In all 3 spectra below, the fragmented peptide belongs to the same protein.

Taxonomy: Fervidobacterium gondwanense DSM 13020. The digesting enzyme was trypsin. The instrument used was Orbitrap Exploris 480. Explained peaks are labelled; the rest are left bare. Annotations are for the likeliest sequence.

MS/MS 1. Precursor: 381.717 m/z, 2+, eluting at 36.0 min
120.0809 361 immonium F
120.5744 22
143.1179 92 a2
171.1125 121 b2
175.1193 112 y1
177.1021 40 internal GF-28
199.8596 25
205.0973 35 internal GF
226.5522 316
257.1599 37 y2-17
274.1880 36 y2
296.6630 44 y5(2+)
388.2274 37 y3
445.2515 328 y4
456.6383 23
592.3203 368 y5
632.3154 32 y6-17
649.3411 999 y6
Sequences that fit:
- LGFGNVR (confident, 99%)

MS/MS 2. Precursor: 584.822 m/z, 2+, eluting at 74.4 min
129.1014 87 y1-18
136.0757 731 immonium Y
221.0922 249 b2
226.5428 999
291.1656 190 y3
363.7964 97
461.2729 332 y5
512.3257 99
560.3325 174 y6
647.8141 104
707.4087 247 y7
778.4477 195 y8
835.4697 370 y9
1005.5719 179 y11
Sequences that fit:
- YGLGAFVGLSGK (confident, 99%)

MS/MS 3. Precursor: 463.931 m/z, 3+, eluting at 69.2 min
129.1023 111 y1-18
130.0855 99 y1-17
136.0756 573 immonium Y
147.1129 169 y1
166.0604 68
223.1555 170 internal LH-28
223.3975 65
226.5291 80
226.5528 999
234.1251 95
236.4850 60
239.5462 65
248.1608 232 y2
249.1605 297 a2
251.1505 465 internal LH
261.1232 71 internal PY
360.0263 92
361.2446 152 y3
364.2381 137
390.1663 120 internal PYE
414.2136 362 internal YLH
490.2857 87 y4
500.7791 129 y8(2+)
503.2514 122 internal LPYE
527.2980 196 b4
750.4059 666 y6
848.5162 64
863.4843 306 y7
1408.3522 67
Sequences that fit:
- LYLHLPYEITK (confident, 99%)

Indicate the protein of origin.
FecR family protein (SAMN02745226_00216, A0A1M7RVH0).

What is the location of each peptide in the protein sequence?
LGFGNVR (458-464), LYLHLPYEITK (465-475), YGLGAFVGLSGK (558-569).

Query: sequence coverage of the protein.
30/722 residues (4%).